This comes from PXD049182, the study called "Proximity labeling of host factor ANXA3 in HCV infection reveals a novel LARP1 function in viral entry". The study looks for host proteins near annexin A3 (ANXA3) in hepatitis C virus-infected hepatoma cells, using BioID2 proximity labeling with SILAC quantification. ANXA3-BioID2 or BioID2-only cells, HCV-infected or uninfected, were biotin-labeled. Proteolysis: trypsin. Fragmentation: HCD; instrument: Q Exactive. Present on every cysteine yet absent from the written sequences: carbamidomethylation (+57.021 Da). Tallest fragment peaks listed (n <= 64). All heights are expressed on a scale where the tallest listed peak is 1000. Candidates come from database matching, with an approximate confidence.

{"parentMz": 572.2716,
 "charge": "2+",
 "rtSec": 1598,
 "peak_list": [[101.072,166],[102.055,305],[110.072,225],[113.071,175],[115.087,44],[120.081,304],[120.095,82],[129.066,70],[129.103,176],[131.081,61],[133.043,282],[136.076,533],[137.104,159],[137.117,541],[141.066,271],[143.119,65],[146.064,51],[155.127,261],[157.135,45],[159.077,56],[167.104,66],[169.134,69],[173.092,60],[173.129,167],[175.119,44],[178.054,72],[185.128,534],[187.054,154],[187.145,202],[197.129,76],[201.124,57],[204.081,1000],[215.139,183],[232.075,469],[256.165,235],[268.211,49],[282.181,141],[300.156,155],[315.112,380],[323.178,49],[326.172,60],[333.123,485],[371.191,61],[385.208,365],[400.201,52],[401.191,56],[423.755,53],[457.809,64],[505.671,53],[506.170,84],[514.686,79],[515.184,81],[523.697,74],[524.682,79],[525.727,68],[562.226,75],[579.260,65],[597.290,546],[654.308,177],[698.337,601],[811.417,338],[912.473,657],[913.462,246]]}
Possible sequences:
* CATITPDEAR[Label:13C(6)15N(4)], 99%
Mods: a heavy SILAC label on R10 | Chemical formula: C39[13C]6H76N10[15N]4O18S | Calculated mass: 1142.5265 Da | Precursor error: +1.8 ppm | Intensity explained: 54% | Bond coverage: 7 of 9 | Source protein: Isocitrate dehydrogenase [NADP], mitochondrial (IDH2, P48735) | Location: 113-122 | Measured neutral mass: 1142.529 Da | Residues the ladder does not order: C1-A2, P6-D7
Fragment annotation: 102.055 = immonium E; 133.043 = a1; 173.092 = AT internal; 185.128 = y1; 187.145 = TI-CO internal; 197.129 = TI-H2O internal; 204.081 = a2; 215.139 = TI internal; 232.075 = b2; 256.165 = y2; 315.112 = b3-H2O; 333.123 = b3; 385.208 = y3; 597.290 = y5; 698.337 = y6; 811.417 = y7; 912.473 = y8